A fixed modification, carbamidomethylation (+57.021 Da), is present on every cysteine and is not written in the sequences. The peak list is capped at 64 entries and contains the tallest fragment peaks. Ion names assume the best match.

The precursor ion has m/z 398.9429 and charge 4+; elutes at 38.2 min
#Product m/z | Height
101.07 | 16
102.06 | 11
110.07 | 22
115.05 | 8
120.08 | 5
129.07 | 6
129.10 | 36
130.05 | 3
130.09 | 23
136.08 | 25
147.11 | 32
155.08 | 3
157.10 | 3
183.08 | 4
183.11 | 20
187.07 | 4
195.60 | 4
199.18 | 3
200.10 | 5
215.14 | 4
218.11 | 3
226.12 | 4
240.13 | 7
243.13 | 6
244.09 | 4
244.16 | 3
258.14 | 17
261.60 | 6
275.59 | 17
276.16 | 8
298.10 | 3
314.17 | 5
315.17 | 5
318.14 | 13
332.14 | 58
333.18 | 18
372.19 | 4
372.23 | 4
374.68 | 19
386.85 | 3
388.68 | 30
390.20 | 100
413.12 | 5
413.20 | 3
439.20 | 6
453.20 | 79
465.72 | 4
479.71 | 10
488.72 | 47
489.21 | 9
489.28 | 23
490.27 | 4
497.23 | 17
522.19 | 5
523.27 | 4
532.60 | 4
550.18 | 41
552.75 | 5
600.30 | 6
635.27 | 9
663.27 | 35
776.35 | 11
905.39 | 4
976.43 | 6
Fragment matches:
y1: 147.11
y2: 276.16
y3: 333.18
y4: 390.20
y4 2+: 195.60
b2: 298.10
b3: 413.12
b4: 550.18
b4 2+: 275.59
b5: 663.27
b5 2+: 332.14
b6: 776.35
b6 2+: 388.68
b7: 905.39
b7 2+: 453.20
b8: 976.43
b8 2+: 488.72
b9 2+: 552.75
y1-H2O: 129.10
y1-NH3: 130.09
y2-H2O: 258.14
y3-H2O: 315.17
y4-H2O: 372.19
y6-NH3: 600.30
b8-H2O 2+: 479.71
a4: 522.19
a5: 635.27
internal GG: 115.05
internal VG: 157.10
internal GE: 187.07
internal AQ: 200.10
internal IE-CO: 215.14
internal IE: 243.13
internal GGE: 244.09
internal IEA: 314.17
immonium Q: 101.07
immonium E: 102.06
immonium H: 110.07
Candidate sequences: {"HCDHLIEAQVGGEK": "near certain"}
Modifications: only the fixed ones
Chemical formula: C66H105N21O23S
Bonds covered: 12 of 13
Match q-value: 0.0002
Source protein: Aconitate hydratase, mitochondrial (ACO2, Q99798)
Precursor neutral mass: 1591.742 Da
Cleavage: one end was not made by the enzyme
Stretches of unproven order: H1-C2

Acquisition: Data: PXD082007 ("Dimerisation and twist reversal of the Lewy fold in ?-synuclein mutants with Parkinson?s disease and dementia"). The sample analysed here came from Homo sapiens. Sample conditions: material: brain; extract: sarkosyl-insoluble fraction; method: label-free LC-MS/MS, Q Exactive Plus. The protein sample was treated with trypsin for digestion. Peptides were fragmented with HCD.